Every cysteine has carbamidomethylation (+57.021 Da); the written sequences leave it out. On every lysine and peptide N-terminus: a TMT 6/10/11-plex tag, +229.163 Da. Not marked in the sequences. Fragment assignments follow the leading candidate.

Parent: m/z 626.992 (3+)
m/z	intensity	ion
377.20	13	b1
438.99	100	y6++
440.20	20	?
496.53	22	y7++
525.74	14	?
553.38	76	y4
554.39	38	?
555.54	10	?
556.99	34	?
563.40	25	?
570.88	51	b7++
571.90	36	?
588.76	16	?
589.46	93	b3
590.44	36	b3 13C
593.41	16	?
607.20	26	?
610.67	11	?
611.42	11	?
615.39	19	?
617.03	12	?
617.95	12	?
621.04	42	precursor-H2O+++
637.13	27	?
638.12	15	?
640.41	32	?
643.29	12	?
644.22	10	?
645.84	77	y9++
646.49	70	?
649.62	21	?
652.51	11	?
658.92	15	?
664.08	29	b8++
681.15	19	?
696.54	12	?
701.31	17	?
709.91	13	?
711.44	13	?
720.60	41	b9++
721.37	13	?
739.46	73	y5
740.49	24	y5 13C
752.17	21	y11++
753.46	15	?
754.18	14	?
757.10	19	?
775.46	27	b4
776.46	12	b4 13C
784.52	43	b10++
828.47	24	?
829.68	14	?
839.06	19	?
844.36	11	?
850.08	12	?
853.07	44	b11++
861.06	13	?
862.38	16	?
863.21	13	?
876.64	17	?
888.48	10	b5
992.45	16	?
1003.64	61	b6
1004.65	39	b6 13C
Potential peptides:
1) FPDWLDHWLQHR [very strong, 99%]
Explained intensity: 54%; Bond coverage: 10 of 11; Taxon: Homo sapiens; Observed mass: 1877.954 Da

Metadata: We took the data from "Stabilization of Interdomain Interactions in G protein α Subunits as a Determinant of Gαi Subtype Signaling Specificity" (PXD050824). The origin of the sample is Homo sapiens. Protein digestion was performed with trypsin. The instrument was Orbitrap Fusion, and the fragmentation method was CID. Fragment masses are of low resolution, good to about 0.5 m/z.